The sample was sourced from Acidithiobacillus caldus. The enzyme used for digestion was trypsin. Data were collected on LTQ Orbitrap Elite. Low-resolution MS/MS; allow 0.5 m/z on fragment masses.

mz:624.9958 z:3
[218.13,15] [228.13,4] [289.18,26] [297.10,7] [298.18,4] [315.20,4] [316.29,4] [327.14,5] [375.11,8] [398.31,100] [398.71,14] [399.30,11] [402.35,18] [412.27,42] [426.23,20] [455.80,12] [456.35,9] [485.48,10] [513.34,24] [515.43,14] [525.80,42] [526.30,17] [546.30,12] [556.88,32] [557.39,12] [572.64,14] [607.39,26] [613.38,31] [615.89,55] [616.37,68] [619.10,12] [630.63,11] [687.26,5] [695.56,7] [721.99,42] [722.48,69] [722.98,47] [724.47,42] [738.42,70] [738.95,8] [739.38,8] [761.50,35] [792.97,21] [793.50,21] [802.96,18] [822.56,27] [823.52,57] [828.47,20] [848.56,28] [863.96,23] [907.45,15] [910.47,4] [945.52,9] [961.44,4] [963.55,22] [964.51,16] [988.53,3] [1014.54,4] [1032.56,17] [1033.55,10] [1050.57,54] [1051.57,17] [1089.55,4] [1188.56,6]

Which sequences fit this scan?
{"KVGIPDNVSDSMDLLAAK": "very high, 99%"}

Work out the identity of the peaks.
y2 218.13; y3 289.18; y4 402.35; y5 515.43; y7 761.50; y8 848.56; y9 963.55; y10 1050.57; y10++ 525.80; y14++ 738.42; b2 228.13; b4 398.31; b7 724.47; b8++ 412.27; b9 910.47; b9++ 455.80; b10++ 513.34; b11++ 556.88; b15++ 792.97; b16++ 828.47; y9-H2O 945.52; y10-H2O 1032.56; b12-H2O++ or y6-NH3 613.38; b8 or y16++ 823.52; b17++ or y17-H2O++ 863.96; precursor-H2O+++ 619.10; y9 isotope 964.51; y10-H2O isotope 1033.55; y10 isotope 1051.57

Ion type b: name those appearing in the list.
b2, b4, b7, b8, b9, b10, b11, b15 and b16.

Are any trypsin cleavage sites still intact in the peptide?
Number missed: 1, directly after K1.

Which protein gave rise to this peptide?
Disulfide reductase (BAE30_06745, A0A1E7YWJ5), residues 283 to 300; it is shared, with other genes numbering 2.

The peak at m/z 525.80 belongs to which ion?
That's y10++ at m/z 525.80, in other words the last 10 residues (SDSMDLLAAK), charge 2+.